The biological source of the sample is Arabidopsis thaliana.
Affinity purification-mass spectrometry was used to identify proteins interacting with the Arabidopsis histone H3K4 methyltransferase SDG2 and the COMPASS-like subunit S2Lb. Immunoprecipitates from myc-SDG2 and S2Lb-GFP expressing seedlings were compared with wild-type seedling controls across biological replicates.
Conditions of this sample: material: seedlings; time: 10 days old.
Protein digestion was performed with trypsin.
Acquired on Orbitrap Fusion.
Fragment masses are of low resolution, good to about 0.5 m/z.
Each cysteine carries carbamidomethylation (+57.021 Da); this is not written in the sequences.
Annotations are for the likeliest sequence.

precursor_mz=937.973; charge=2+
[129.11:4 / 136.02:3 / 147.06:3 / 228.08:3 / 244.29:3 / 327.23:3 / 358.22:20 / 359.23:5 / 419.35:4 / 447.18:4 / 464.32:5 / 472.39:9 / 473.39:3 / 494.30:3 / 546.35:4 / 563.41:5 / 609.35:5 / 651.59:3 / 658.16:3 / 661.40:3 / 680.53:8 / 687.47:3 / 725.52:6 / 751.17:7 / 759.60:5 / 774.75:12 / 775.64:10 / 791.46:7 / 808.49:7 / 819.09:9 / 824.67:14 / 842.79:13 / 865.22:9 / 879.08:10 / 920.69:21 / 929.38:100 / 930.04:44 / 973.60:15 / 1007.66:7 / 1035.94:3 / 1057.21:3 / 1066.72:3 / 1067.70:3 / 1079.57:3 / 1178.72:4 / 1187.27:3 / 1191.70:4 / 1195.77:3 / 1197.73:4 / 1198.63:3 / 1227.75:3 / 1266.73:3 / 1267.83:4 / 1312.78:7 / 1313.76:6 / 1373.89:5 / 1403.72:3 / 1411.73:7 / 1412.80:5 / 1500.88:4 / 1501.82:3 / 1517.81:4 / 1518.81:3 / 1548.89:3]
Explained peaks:
  147.06 y1 +K
  358.22 y4 +PGG
  472.39 y5 +N
  609.35 y6 +H
  680.53 y7 +A
  1197.73 y11
  1312.78 y12 +D
  1411.73 y13 +V
  1548.89 y14 +H
  774.75 y14²⁺
  824.67 y15²⁺ +V
  228.08 b2 +QV
  327.23 b3 +V
  464.32 b4 +H
  563.41 b5 +V
  1195.77 b10
  1266.73 b11 +A
  1403.72 b12 +H
  1517.81 b13 +N
  129.11 y1-H2O
  244.29 y3-NH3
  447.18 b4-NH3
  546.35 b5-NH3
  661.40 b6-NH3
  1178.72 b10-NH3
  1500.88 b13-NH3
  865.22 b16²⁺ or y16-H2O²⁺
  929.38 precursor-H2O²⁺
  359.23 y4+i
  473.39 y5+i
  1198.63 y11+i
  1313.76 y12+i
  1412.80 y13+i
  1501.82 b13-NH3+i
  1518.81 b13+i
Best hit: QVVHVDCIMLAHNPGGK
Confidence: 99%
Competing matches: nothing close
Mods: only the fixed ones
Elemental formula: C80H131N25O23S2
Matched intensity: 57%
Cleavages seen: 10 of 16
Precursor neutral mass: 1873.931 Da
Residues whose order the peaks leave open: Q1-V2, C7-L10, P14-G16